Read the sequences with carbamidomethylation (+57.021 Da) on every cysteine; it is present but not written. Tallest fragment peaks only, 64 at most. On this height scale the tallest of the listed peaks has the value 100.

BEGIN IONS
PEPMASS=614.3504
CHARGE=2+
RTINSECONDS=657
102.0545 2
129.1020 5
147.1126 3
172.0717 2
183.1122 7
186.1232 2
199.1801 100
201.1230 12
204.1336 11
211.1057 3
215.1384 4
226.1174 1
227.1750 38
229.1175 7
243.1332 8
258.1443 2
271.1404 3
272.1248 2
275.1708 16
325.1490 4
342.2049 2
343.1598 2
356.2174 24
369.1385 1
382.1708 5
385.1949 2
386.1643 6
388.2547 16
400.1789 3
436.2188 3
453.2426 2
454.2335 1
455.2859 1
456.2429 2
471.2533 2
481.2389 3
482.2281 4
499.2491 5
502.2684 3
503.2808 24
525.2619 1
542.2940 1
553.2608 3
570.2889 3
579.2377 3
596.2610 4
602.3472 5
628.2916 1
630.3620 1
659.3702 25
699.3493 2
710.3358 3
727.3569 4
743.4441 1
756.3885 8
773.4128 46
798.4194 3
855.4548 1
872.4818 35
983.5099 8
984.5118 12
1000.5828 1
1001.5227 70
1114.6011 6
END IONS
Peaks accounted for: 102.0545 = E immonium; 129.1020 = y1-H2O; 147.1126 = y1; 172.0717 = internal-NG; 186.1232 = y2-H2O; 199.1801 = a2; 201.1230 = internal-EV-CO; 204.1336 = y2; 211.1057 = internal-EV-H2O; 215.1384 = internal-IE-CO; 227.1750 = b2; 229.1175 = internal-EV; 243.1332 = internal-IE; 258.1443 = y3-NH3; 271.1404 = internal-VNG; 272.1248 = internal-GVD; 275.1708 = y3; 325.1490 = internal-EVN-H2O; 343.1598 = internal-EVN; 356.2174 = b3; 386.1643 = internal-NGVD; 388.2547 = y4; 400.1789 = internal-EVNG; 455.2859 = b4; 456.2429 = internal-IEVN; 503.2808 = y5; 602.3472 = y6; 659.3702 = y7; 756.3885 = y8-NH3; 773.4128 = y8; 855.4548 = y9-NH3; 872.4818 = y9; 983.5099 = y10-H2O; 1001.5227 = y10; 1114.6011 = y11
Best candidate: LIEVNGVDLAGK
Posterior probability: 0.99
Not ruled out: none close
Theoretical neutral mass: 1226.6871 Da | Intensity explained: 85% | Bonds covered: 11 of 11 | Measured neutral mass: 1226.686 Da

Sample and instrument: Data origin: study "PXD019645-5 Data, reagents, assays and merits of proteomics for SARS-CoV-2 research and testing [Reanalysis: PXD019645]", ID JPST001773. Protease for the digest: trypsin. Instrument: Orbitrap Fusion Lumos.